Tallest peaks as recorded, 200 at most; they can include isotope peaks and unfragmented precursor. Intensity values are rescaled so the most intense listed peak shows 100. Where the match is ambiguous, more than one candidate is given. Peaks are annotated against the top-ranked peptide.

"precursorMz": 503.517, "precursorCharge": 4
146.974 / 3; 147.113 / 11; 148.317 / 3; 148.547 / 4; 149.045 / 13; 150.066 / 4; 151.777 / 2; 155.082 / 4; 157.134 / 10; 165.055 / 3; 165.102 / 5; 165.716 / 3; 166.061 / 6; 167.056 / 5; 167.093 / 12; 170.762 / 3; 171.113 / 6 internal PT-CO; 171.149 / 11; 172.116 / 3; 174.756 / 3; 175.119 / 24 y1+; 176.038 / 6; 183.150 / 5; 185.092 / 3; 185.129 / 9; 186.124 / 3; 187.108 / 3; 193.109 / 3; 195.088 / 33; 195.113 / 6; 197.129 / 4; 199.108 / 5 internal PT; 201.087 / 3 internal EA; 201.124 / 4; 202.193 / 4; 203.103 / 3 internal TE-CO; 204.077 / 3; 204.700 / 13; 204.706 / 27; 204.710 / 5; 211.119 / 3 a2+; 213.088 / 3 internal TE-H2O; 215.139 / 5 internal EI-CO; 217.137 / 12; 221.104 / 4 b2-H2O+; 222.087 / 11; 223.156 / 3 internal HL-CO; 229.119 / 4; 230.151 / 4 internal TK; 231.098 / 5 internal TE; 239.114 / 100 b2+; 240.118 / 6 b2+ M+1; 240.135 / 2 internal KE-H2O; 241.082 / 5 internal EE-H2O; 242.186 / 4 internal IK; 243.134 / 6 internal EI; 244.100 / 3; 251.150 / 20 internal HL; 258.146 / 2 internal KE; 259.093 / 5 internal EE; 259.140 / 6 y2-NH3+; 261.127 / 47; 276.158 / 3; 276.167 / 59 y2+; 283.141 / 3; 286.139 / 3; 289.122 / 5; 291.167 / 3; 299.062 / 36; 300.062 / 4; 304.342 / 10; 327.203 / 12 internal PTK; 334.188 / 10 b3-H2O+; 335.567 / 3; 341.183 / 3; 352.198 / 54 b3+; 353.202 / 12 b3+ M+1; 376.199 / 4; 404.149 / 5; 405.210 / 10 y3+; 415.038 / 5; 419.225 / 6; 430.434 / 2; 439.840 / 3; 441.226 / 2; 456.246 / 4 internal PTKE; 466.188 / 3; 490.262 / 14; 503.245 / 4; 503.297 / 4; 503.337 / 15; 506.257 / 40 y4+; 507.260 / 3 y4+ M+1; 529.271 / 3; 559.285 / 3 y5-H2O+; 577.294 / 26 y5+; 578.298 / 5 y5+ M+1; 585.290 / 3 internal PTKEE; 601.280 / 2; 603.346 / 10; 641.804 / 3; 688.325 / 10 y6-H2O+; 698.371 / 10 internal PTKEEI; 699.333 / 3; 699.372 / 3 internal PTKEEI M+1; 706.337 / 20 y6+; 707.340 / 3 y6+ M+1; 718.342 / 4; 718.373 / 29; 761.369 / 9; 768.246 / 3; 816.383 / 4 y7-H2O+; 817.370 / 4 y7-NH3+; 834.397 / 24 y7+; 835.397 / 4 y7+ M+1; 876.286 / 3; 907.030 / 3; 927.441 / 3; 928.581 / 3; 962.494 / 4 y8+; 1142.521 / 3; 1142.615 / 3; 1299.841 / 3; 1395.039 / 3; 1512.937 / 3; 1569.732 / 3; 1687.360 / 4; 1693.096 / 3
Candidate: THLPTKEEIKQEATETR [very strong, 99%]
Modified residues: none
Calculated mass: 2010.0382 Da
Intensity explained: 50%
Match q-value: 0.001
Order not shown by the fragments: T1-H2, P4-I9

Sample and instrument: Cleavage enzyme: trypsin. The measurements were made on Q Exactive.